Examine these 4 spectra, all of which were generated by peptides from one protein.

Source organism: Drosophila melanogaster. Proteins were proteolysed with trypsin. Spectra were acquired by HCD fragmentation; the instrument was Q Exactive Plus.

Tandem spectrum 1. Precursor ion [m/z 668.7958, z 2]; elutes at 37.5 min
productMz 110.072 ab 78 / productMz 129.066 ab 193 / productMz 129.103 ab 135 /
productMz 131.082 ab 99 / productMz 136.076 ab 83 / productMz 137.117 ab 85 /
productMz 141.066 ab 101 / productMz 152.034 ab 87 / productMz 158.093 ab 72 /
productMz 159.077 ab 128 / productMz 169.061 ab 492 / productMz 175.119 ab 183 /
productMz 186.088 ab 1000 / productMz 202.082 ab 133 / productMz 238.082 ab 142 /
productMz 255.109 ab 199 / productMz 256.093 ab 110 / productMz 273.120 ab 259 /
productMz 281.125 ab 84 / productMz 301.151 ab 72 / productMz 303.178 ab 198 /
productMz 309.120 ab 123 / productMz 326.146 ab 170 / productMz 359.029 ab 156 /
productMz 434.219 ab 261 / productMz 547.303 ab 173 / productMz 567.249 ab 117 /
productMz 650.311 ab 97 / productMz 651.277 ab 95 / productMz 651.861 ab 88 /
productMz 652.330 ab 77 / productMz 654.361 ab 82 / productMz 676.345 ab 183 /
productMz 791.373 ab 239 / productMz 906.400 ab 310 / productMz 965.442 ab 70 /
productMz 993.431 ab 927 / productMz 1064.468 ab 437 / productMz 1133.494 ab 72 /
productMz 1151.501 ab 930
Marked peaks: 131.08: SA-CO internal, 141.07: SA-H2O internal, 158.09: a2, 159.08: SA internal, 169.06: b2-NH3, 175.12: y1, 186.09: b2, 255.11: b3-H2O, 256.09: b3-NH3, 273.12: b3, 303.18: y2, 326.15: b4-H2O, 434.22: y3, 547.30: y4, 567.25: y10-H2O++, 676.35: y5, 791.37: y6, 906.40: y7, 993.43: y8, 1064.47: y9, 1133.49: y10-H2O, 1151.50: y10
Peptide call: GQSASDDELMQR
Reliability: almost certain, 99%

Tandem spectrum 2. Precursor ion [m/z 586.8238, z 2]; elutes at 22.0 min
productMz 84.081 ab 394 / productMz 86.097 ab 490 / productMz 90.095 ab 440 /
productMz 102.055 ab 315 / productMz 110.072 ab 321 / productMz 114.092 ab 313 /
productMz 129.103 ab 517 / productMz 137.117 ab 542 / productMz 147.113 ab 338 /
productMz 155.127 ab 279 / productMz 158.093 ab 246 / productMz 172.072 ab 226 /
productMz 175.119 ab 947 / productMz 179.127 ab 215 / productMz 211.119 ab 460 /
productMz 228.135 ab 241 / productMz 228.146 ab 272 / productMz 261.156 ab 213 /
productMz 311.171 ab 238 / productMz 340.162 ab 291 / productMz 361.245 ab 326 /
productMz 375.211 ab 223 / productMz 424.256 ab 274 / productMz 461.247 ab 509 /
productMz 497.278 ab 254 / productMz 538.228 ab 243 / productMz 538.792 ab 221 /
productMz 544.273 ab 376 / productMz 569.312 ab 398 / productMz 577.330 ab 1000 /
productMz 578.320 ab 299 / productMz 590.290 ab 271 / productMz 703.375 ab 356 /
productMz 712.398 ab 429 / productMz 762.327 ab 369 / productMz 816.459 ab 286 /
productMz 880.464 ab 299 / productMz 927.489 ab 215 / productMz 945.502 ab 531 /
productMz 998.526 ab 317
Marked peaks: 86.10: imm(L/I), 102.06: imm(E), 158.09: y1-NH3, 175.12: y1, 211.12: b2-NH3, 228.15: b2, 340.16: b3-NH3, 461.25: y4, 590.29: y5, 703.38: y6, 712.40: b6, 816.46: y7, 927.49: b8, 945.50: y8, 998.53: b9
Peptide call: AREIIEQSAR
Reliability: almost certain, 99%

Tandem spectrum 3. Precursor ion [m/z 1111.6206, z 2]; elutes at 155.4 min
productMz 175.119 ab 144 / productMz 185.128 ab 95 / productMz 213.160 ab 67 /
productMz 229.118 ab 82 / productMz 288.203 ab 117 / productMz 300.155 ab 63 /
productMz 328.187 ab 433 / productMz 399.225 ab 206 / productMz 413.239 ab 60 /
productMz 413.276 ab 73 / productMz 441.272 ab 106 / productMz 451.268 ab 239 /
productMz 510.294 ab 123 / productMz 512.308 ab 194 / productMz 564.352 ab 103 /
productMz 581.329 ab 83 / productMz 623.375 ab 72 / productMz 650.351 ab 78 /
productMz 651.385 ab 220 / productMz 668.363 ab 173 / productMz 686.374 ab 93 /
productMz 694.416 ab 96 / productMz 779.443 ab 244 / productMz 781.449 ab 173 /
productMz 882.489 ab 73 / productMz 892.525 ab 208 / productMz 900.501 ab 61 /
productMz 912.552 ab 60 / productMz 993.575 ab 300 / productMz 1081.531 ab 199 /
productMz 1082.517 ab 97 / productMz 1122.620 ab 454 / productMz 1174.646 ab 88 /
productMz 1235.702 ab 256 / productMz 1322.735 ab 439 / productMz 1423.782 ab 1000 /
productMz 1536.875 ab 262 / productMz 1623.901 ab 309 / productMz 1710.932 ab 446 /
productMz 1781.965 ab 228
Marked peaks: 175.12: y1, 185.13: LA internal, 213.16: VL internal, 229.12: b2, 288.20: y2, 328.19: b3, 399.23: DVLA internal, 413.28: a4, 441.27: b4, 451.27: y3, 512.31: b5, 564.35: y4, 581.33: b6-H2O, 651.39: y5, 668.36: b7-H2O, 686.37: b7, 779.44: y6, 781.45: b8-H2O, 882.49: b9-H2O, 892.53: y7, 900.50: b9, 993.58: y8, 1122.62: y9, 1235.70: y10, 1322.74: y11, 1423.78: y12, 1536.88: y13, 1623.90: y14, 1710.93: y15, 1781.97: y16
Peptide call: LDVLASSITSLETLQSLYLR
Reliability: almost certain, 99%

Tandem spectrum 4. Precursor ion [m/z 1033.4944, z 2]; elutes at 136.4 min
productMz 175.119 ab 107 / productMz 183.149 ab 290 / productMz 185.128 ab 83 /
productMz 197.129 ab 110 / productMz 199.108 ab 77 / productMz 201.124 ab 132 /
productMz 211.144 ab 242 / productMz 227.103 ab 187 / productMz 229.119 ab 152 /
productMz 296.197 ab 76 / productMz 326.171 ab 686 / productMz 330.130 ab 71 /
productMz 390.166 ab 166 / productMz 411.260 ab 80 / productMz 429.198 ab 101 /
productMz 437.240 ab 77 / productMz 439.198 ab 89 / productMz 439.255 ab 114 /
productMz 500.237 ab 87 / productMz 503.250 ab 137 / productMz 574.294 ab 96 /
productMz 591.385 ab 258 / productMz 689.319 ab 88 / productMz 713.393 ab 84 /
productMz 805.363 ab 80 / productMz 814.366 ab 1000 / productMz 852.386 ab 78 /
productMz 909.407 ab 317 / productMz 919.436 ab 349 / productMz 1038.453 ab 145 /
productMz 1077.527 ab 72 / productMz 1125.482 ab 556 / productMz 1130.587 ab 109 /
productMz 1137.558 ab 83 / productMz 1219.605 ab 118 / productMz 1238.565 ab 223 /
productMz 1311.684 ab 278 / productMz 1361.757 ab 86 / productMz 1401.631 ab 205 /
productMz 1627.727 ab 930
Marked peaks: 175.12: y1, 183.15: LP-CO internal, 199.11: PE-CO internal, 201.12: a2, 211.14: LP internal, 227.10: PE internal, 229.12: b2, 326.17: b3, 390.17: PEY internal, 411.26: a4, 437.24: PLPE internal, 439.26: b4, 503.25: LPEY internal, 574.29: y5, 689.32: y6, 805.36: y14-H2O++, 814.37: y14++, 852.39: y7, 909.41: y8, 919.44: y16++, 1038.45: y9, 1125.48: y10, 1238.57: y11, 1401.63: y12, 1627.73: y14
Peptide call: DLPLPEYLSEGYDEAQAR
Reliability: almost certain, 99%

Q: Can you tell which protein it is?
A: RE73310p (CG30493;CG30496;l(2)08492, Q7JRC9).

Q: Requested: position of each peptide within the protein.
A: DLPLPEYLSEGYDEAQAR (151-168), GQSASDDELMQR (553-564), LDVLASSITSLETLQSLYLR (596-615), AREIIEQSAR (616-625).

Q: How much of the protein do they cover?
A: 60/635 residues (9%).